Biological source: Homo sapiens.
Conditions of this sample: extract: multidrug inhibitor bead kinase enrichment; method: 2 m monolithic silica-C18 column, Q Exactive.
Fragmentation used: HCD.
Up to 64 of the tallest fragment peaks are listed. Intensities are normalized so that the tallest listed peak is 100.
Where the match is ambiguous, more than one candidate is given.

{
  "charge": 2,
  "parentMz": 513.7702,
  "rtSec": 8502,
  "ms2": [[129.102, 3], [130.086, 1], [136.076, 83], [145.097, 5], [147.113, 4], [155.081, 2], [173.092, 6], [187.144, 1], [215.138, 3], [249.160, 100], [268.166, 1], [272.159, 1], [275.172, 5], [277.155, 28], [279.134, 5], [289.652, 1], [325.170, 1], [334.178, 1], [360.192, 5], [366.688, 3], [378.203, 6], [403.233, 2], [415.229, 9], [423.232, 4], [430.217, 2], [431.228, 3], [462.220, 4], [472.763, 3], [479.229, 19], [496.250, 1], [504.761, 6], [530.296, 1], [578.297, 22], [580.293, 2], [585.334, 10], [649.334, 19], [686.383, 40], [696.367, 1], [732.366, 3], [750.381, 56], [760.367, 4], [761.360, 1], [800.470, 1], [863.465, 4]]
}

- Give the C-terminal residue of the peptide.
  Residue: lysine (K).

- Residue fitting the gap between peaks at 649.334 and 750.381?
  The gap equals 101.047 and corresponds to threonine (T), which has a residue mass of 101.048.

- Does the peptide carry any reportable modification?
  Yes, it has oxidation on M7.

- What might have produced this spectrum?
  YLTAVGM(+15.99)GAK - 0.99

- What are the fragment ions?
  y1-H2O = 129.102, y1-NH3 = 130.086, imm. Y = 136.076, internal-TA-CO = 145.097, y1 = 147.113, internal-TA-H2O = 155.081, internal-TA = 173.092, internal-LT-CO = 187.144, internal-LT = 215.138, a2 = 249.160, internal-TAV = 272.159, y3 = 275.172, b2 = 277.155, y6++ = 289.652, y7++ = 325.170, b3-H2O = 360.192, y8-H2O++ = 366.688, b3 = 378.203, y5-CH4SO = 415.229, y9-H2O++ = 423.232, b4-H2O = 431.228, y5 = 479.229, parent-H2O++ = 504.761, b5-H2O = 530.296, y6 = 578.297, y7-CH4SO = 585.334, y7 = 649.334, y8-CH4SO = 686.383, y8-H2O = 732.366, y8 = 750.381, y9 = 863.465